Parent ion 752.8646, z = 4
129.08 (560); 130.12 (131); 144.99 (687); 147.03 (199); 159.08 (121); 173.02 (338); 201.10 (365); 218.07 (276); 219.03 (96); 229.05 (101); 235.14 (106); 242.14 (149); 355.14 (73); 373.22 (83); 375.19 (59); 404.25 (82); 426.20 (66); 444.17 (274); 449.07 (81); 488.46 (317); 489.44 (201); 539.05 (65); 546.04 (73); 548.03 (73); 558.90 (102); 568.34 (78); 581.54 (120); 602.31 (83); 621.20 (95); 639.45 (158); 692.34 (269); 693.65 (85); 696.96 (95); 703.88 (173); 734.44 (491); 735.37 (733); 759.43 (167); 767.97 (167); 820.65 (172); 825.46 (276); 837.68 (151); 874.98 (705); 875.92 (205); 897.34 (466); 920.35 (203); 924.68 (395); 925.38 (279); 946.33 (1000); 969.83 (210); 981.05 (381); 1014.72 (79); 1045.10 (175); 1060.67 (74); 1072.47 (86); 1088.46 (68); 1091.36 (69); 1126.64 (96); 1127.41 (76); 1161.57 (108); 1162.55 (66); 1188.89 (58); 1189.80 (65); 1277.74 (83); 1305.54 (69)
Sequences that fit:
1) TAM[+15.9949]DDAWLKLVVDQEDADGRFATPEAK | very high
PTMs: oxidation on M3 | Error: +2.0 ppm | Backbone bonds with an ion: 18 of 26
Fragment assignments:
y25³⁺	946.33
y16²⁺	874.98
a2	144.99
y1-H2O	129.08
y24³⁺	897.34
y17²⁺	924.68
y18²⁺	981.05
y2-NH3	201.10
b2	173.02
y15²⁺	825.46
y2	218.07
y4	444.17
y26³⁺	969.83
b8	920.35
y1	147.03
y19²⁺	1045.10
y13²⁺	703.88
y22³⁺	820.65
y14²⁺	767.97
y12²⁺	639.45
W immonium	159.08
b10²⁺ or y11²⁺	581.54
b10	1161.57
y19³⁺	696.96
b6	621.20
b7²⁺	404.25
y10	1091.36
y4-H2O	426.20

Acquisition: The proteins underwent trypsin digestion. Recorded with HCD fragmentation (instrument: Orbitrap Fusion). Fragment masses are of low resolution, good to about 0.5 m/z.